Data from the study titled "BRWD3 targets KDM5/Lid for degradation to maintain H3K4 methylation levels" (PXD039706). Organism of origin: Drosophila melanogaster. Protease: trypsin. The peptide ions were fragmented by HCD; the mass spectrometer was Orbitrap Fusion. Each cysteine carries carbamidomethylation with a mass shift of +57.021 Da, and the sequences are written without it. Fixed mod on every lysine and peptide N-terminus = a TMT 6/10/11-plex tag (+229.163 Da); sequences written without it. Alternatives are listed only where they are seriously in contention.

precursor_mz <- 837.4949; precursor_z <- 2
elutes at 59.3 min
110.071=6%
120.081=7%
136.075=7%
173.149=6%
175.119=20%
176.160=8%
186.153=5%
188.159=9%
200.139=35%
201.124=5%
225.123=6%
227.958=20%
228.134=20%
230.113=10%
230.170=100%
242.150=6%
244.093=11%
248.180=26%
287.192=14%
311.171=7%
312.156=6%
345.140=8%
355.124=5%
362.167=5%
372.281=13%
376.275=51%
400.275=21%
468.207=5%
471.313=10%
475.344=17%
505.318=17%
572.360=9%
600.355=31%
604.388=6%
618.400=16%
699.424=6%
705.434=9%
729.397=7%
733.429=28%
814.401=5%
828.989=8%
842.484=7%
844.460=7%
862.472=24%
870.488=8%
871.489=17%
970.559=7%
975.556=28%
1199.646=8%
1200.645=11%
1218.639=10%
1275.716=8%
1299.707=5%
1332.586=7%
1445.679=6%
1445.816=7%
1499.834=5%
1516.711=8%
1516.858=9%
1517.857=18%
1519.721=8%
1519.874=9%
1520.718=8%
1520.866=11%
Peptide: GIAEVGNVTEVK [99%]
Chemical formula: C68[13C]8H130N16[15N]2O23
Calculated mass: 1672.9765 Da
Precursor error: -0.8 ppm
Explained intensity: 38%
Bond coverage: 10 of 11
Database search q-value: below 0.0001
Interpreted peaks: y_1 +K (376.275) | y_2 +V (475.344) | y_3 +E (604.388) | y_4 +T (705.434) | b_1 +G (287.192) | b_2 +I (400.275) | b_3 +A (471.313) | b_4 +E (600.355) | b_5 +V (699.424) | b_7 +GN (870.488) | b_10 +VTE (1199.646) | a_2 (372.281) | a_4 (572.360) | prec-NH3 2+ (828.989) | whole tag (230.170) | b_10 M+1 (1200.645)